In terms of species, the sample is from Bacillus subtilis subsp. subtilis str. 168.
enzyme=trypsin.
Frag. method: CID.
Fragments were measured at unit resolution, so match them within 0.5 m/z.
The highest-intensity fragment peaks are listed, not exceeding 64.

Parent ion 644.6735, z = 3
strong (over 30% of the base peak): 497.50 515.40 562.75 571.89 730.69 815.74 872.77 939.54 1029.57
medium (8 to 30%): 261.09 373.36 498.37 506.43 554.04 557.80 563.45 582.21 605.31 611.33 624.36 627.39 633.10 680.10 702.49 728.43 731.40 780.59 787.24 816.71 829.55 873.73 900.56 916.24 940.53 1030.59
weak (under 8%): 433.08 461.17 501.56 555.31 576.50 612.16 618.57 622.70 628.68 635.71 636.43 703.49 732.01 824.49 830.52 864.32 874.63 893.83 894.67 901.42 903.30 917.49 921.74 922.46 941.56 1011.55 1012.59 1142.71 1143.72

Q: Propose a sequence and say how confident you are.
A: TSNGITHIDYKDVDLLK
Match probability: 0.99
Lower-ranked matches: -

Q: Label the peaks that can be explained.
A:
373.36  y3
497.50  y8²⁺
582.21  y15³⁺
611.33  y10²⁺ or y16³⁺
680.10  y11²⁺
702.49  y6
730.69  y12²⁺
780.59  b14²⁺
787.24  y13²⁺
815.74  y14²⁺
824.49  b8
872.77  y15²⁺
916.24  y16²⁺
922.46  b9-NH3
939.54  b9
940.53  b9+i

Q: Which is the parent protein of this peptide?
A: Small ribosomal subunit protein bS18 (rpsR, P21475), residues 19 to 35.

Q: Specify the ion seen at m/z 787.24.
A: The peak at m/z 787.24 is assigned to y13²⁺, which represents the last 13 residues (ITHIDYKDVDLLK), charge 2+.